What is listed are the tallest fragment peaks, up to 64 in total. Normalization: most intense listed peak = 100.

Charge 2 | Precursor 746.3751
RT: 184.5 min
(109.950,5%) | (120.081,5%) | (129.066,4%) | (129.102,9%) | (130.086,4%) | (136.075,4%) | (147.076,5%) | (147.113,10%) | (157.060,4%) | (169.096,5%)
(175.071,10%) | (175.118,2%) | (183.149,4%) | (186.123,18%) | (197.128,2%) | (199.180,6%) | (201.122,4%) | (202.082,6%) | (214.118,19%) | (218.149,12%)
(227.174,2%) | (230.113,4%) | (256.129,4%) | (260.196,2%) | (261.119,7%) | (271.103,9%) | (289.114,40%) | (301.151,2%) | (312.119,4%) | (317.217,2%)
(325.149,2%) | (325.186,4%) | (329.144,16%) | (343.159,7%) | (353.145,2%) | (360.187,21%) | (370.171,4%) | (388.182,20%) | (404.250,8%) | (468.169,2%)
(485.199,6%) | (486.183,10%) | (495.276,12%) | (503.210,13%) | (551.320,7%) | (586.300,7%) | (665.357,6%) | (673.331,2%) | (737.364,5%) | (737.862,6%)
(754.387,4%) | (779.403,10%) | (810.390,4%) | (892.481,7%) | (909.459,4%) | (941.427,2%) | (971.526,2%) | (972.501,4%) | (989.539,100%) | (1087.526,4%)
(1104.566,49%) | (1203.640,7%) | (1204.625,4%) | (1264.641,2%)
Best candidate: SSNVDPLNNFSVAK (secure, 99%)
Mods: none; Molecular formula: C64H102N18O23; Backbone bonds with an ion: 12 of 13; Source protein: non-specific serine/threonine protein kinase (TRIADDRAFT_51134, B3SCA2); Location: 41-54; Observed mass: 1490.736 Da; Stretches of unproven order: none
Identified fragments: 120.081 = immonium F | 129.102 = y1-H2O | 130.086 = y1-NH3 | 147.076 = a2 | 147.113 = y1 | 157.060 = b2-H2O | 175.071 = b2 | 186.123 = int(NV-CO) | 201.122 = y2-NH3 | 202.082 = int(SN) | 214.118 = int(NV) | 218.149 = y2 | 261.119 = a3 | 271.103 = b3-H2O | 289.114 = b3 | 301.151 = int(SNV) | 317.217 = y3 | 325.186 = int(PLN) | 329.144 = int(NVD) | 360.187 = a4 | 370.171 = b4-H2O | 388.182 = b4 | 404.250 = y4 | 485.199 = b5-H2O | 486.183 = b5-NH3 | 495.276 = y9++ | 503.210 = b5 | 551.320 = y5 | 586.300 = int(PLNNF) | 665.357 = y6 | 673.331 = int(PLNNFS) | 737.364 = precursor-H2O++ | 737.862 = precursor-NH3++ | 779.403 = y7 | 892.481 = y8 | 941.427 = b9 | 971.526 = y9-H2O | 989.539 = y9 | 1104.566 = y10 | 1203.640 = y11

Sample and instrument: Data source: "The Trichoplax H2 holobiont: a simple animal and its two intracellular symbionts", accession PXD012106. Material from Trichoplax sp. H2 was analysed. Sample conditions: material: whole animals. Protease: trypsin. How were the spectra acquired? On Q Exactive, using HCD.